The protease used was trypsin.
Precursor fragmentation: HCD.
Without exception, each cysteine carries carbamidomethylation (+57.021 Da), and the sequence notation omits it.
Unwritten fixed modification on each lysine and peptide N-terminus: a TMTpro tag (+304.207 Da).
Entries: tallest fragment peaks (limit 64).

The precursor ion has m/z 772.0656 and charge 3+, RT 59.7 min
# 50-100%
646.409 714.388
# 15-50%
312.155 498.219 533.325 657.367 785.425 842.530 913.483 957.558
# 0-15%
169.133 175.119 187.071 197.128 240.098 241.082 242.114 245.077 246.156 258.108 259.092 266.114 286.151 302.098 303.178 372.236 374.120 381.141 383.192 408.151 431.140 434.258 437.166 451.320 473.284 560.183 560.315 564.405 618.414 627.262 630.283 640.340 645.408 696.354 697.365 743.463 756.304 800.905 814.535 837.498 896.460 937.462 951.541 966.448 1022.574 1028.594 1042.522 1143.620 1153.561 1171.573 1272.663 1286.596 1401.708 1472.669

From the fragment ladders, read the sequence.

With a charge of 3+, the precursor at m/z 772.0656 amounts to 2313.175 Da as a neutral molecule.

y ladder (C-terminus first), start = water + proton (19.018):
y1 175.119: +156.101 = R
y2 303.178: +128.059 = Q
y4 473.284: +170.106 = a gap consistent with A + V, or G + L/I
y5 560.315: +87.031 = S
y6 657.367: +97.052 = P
y7 714.388: +57.021 = G
y8 785.425: +71.037 = A
y9 913.483: +128.058 = Q
y10 1042.522: +129.039 = E
y11 1171.573: +129.051 = E
y12 1286.596: +115.023 = D
y(n) 1472.669: +186.073 = a gap consistent with W, or A + D, or E + G
From: last y ion; to: whole peptide (MH+); difference: 841.51 = a gap, left open

Beginning at a proton (1.007), read the b ions from the N-terminus:
b1 434.258: +433.251 = E with the terminal +304.21
b2 533.325: +99.067 = V
b3 646.409: +113.084 = L/I
b4 743.463: +97.054 = P
b5 842.530: +99.067 = V
b6 957.558: +115.028 = D
b7 1028.594: +71.036 = A
b8 1143.620: +115.026 = D
b9 1272.663: +129.043 = E
b10 1401.708: +129.045 = E

So far the sequence reads EVLPVDADEEQAGPS(170.106 Da)QR, with masses in place of the unread parts. Each L may be isoleucine.

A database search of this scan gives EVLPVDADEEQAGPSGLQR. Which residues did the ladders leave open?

170.106: GL, 170.106 by calculation
The whole peptide comes to 2313.177 Da, against 2313.175 measured.

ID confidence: confident
Marked peaks: 175.12: y1 | 303.18: y2 | 473.28: y4 | 560.32: y5 | 657.37: y6 | 714.39: y7 | 785.43: y8 | 913.48: y9 | 1042.52: y10 | 1171.57: y11 | 1286.60: y12 | 1472.67: y14 | 434.26: b1 | 533.33: b2 | 646.41: b3 | 743.46: b4 | 842.53: b5 | 957.56: b6 | 1028.59: b7 | 1143.62: b8 | 1272.66: b9 | 1401.71: b10 | 286.15: y2-NH3 | 640.34: y6-NH3 | 697.37: y7-NH3 | 896.46: y9-NH3 | 1153.56: y11-H2O | 618.41: a3 | 814.54: a5 | 169.13: PV-CO internal | 187.07: DA internal | 197.13: PV internal | 240.10: EQ-H2O internal | 241.08: EE-H2O internal | 242.11: GPS internal | 245.08: DE internal | 258.11: EQ internal | 259.09: EE internal | 302.10: DAD internal | 312.16: PVD internal | 374.12: DEE internal | 383.19: PVDA internal | 431.14: DADE internal | 498.22: PVDAD internal | 627.26: PVDADE internal